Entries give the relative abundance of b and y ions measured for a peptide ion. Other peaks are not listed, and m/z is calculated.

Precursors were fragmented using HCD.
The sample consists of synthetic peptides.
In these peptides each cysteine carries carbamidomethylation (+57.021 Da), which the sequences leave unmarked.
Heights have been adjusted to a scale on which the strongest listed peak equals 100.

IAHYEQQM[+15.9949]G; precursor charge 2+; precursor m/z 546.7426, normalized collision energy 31
185.128; 11 (b2)
223.075; 100 (y2)
322.187; 68 (b3)
351.133; 14 (y3)
371.680; 25 (b6++)
435.709; 54 (b7++)
485.251; 23 (b4)
509.227; 23 (b8++)
614.293; 38 (b5)
742.352; 70 (b6)
870.410; 87 (b7)

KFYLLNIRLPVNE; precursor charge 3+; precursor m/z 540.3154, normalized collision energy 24
148.060; 48 (y1)
262.103; 44 (y2)
276.171; 2 (b2)
333.205; 2 (b5++)
390.226; 2 (b6++)
439.234; 2 (b3)
458.225; 4 (y4)
524.819; 17 (b8++)
534.314; 4 (y9++)
552.318; 16 (b4)
571.309; 2 (y5)
581.361; 63 (b9++)
629.887; 13 (b10++)
679.421; 100 (b11++)
727.410; 2 (y6)
736.443; 53 (b12++)
779.445; 5 (b6)

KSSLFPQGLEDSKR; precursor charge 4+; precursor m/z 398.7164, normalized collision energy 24
175.119; 8 (y1)
195.627; 28 (y3++)
216.134; 4 (b2)
253.140; 3 (y4++)
303.166; 1 (b3)
303.214; 2 (y2)
317.661; 2 (y5++)
343.849; 88 (y9+++)
374.203; 3 (y6++)
390.246; 9 (y3)
392.872; 3 (y10+++)
402.714; 43 (y7++)
416.250; 61 (b4)
466.743; 14 (y8++)
505.273; 11 (y4)
515.270; 100 (y9++)
563.319; 31 (b5)
588.804; 1 (y10++)
634.315; 16 (y5)
660.372; 3 (b6)
747.400; 3 (y6)
804.421; 24 (y7)
932.480; 5 (y8)

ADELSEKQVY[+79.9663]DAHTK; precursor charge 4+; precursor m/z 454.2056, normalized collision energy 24
147.113; 14 (y1)
187.071; 44 (b2)
228.632; 6 (y4++)
248.160; 7 (y2)
316.114; 9 (b3)
385.219; 3 (y3)
387.187; 2 (b7++)
390.517; 3 (y9+++)
407.660; 7 (y6++)
456.257; 6 (y4)
457.194; 9 (y7++)
462.541; 41 (y11+++)
500.236; 33 (y12+++)
521.224; 2 (y8++)
543.250; 8 (y13+++)
571.283; 14 (y5)
581.593; 38 (y14+++)
585.271; 17 (y9++)
649.792; 11 (y10++)
693.308; 100 (y11++)
715.298; 2 (b12++)
749.851; 50 (y12++)
814.313; 18 (y6)
913.382; 5 (y7)

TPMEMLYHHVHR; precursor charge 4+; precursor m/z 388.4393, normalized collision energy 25
175.119; 28 (y1)
199.108; 11 (b2)
274.656; 33 (y4++)
283.481; 10 (y6+++)
312.178; 22 (y2)
343.186; 74 (y5++)
411.246; 29 (y3)
424.717; 100 (y6++)
459.191; 37 (b4)
481.259; 54 (y7++)
483.901; 60 (y11+++)
546.780; 43 (y8++)
548.305; 57 (y4)
590.231; 15 (b5)
611.301; 49 (y9++)
676.821; 46 (y10++)
685.364; 16 (y5)
848.427; 10 (y6)

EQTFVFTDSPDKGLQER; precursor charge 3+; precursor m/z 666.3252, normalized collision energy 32
175.119; 8 (y1)
258.108; 11 (b2)
304.162; 2 (y2)
359.156; 3 (b3)
365.714; 1 (y6++)
432.220; 4 (y3)
471.754; 11 (y8++)
515.270; 27 (y9++)
545.304; 2 (y4)
572.783; 10 (y10++)
602.326; 16 (y5)
623.307; 28 (y11++)
696.841; 100 (y12++)
730.421; 16 (y6)
746.376; 55 (y13++)
819.910; 23 (y14++)
845.448; 4 (y7)
870.434; 32 (y15++)
942.500; 25 (y8)
1029.532; 15 (y9)
1144.559; 10 (y10)
1245.607; 7 (y11)
1392.675; 4 (y12)

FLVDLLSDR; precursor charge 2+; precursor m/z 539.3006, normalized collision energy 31
175.119; 12 (y1)
261.160; 68 (b2)
290.146; 2 (y2)
360.228; 3 (b3)
377.178; 17 (y3)
475.255; 5 (b4)
490.262; 23 (y4)
588.339; 1 (b5)
603.346; 32 (y5)
718.373; 64 (y6)
817.441; 100 (y7)
930.525; 9 (y8)

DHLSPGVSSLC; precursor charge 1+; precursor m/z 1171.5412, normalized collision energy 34
179.048; 16 (y1)
253.093; 83 (b2)
292.133; 10 (y2)
366.177; 76 (b3)
379.165; 3 (y3)
453.209; 61 (b4)
466.197; 7 (y4)
550.262; 3 (b5)
565.265; 3 (y5)
607.283; 12 (b6)
622.286; 2 (y6)
706.352; 19 (b7)
719.339; 100 (y7)
793.384; 6 (b8)
806.371; 17 (y8)
880.416; 4 (b9)
919.455; 1 (y9)
993.500; 4 (b10)
1056.514; 3 (y10)

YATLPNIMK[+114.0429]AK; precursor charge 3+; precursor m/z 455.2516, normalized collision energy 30
147.113; 21 (y1)
218.150; 17 (y2)
235.108; 27 (b2)
296.168; 4 (y4++)
336.155; 25 (b3)
449.239; 12 (b4)
458.258; 39 (y7++)
460.288; 79 (y3)
546.292; 11 (b5)
591.328; 100 (y4)
660.335; 21 (b6)
704.412; 27 (y5)
818.455; 11 (y6)
915.508; 19 (y7)

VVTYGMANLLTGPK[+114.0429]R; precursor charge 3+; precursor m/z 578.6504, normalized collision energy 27
175.119; 6 (y1)
199.144; 41 (b2)
257.658; 2 (y3++)
286.169; 3 (y4++)
300.192; 10 (b3)
336.693; 7 (y5++)
393.235; 3 (y6++)
417.257; 2 (y2)
506.799; 1 (y8++)
514.310; 19 (y3)
542.317; 2 (y9++)
571.331; 49 (y4)
607.837; 3 (y10++)
636.348; 17 (y11++)
651.317; 2 (b6)
672.379; 100 (y5)
717.880; 15 (y12++)
722.354; 2 (b7)
768.404; 42 (y13++)
785.463; 43 (y6)
817.938; 4 (y14++)
836.397; 12 (b8)
898.547; 11 (y7)
949.481; 9 (b9)
1012.590; 14 (y8)
1083.627; 11 (y9)
1214.667; 1 (y10)
1271.689; 6 (y11)